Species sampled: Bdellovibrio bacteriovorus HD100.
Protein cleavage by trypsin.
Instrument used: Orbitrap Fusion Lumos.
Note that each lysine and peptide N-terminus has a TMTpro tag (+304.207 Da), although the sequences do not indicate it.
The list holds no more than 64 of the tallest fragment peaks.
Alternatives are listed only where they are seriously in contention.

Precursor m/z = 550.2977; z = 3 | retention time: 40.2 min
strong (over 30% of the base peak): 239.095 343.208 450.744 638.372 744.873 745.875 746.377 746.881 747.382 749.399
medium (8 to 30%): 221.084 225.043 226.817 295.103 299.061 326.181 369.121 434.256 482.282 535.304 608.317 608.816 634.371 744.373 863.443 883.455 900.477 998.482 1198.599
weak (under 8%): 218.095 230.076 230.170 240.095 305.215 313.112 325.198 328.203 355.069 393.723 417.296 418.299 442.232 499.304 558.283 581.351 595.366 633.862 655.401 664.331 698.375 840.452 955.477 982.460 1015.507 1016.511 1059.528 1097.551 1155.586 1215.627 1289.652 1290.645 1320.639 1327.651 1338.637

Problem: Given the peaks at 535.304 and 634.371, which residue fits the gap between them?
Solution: The gap amounts to 99.067; the matching residue is valine (V) at residue mass 99.068.

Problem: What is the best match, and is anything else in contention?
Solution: ETVDNMGVRPAR
Est. probability: 99%

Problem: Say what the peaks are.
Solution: 230.076 = internal-DN, 305.215 = intact tag, 325.198 = y3-H2O, 326.181 = y3-NH3, 328.203 = y6++, 343.208 = y3, 393.723 = y7++, 434.256 = b1, 442.232 = y8-NH3++, 450.744 = y8++, 482.282 = y4-NH3, 535.304 = b2, 581.351 = y5-NH3, 608.317 = y11++, 608.816 = y11++ iso1, 634.371 = b3, 638.372 = y6-NH3, 655.401 = y6, 749.399 = b4, 863.443 = b5, 883.455 = y8-NH3, 900.477 = y8, 998.482 = y9-NH3, 1015.507 = y9, 1097.551 = y10-NH3, 1198.599 = y11-NH3, 1215.627 = y11, 1289.652 = b9-NH3, 1290.645 = b9-NH3 iso1

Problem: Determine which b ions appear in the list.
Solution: b1, b2, b3, b4 and b5.

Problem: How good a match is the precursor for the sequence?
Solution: The theoretical value, m/z 550.2969, yields a relative error of +1.5 ppm.

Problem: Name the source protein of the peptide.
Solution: Mechanosensitive ion channel protein MscS (Bd2695, Q6MJS4), residues 265 to 276.